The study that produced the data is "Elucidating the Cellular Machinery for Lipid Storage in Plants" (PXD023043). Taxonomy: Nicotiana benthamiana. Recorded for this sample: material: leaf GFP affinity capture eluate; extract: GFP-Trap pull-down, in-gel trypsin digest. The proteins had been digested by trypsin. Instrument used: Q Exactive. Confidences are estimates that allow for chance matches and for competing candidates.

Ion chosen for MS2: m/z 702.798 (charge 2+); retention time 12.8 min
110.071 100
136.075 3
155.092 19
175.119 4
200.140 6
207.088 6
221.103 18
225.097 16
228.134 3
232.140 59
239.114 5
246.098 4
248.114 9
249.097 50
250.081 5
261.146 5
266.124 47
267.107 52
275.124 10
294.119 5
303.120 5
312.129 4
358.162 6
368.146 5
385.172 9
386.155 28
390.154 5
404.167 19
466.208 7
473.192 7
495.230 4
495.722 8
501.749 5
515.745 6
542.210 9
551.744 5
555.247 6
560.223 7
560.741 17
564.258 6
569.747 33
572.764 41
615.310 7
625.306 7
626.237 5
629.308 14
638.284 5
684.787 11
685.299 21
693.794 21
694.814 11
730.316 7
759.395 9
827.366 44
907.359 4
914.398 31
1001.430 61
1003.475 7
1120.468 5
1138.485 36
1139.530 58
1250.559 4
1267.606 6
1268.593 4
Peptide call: EHHSSPGYYDGR
Est. probability: 99%
Other possibilities: -
Intensity explained: 61%; Bonds covered: 8 of 11; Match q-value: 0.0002; Protein match: Ribulose bisphosphate carboxylase small subunit (Q8SAQ3); Position in protein: 13-24; Stretches of unproven order: G7-D10
Assignments: 110.071 imm. H, 136.075 imm. Y, 175.119 y1, 207.088 int(HS-H2O), 225.097 int(HS), 232.140 y2, 239.114 a2, 249.097 b2-H2O, 267.107 b2, 275.124 int(HH), 294.119 int(HSS-H2O), 312.129 int(HSS), 386.155 b3-H2O, 404.167 b3, 473.192 b4-H2O, 560.223 b5-H2O, 560.741 y10-H2O^2+, 569.747 y10^2+, 638.284 y11^2+, 693.794 precursor-H2O^2+, 730.316 y6, 827.366 y7, 914.398 y8, 1001.430 y9, 1120.468 y10-H2O, 1138.485 y10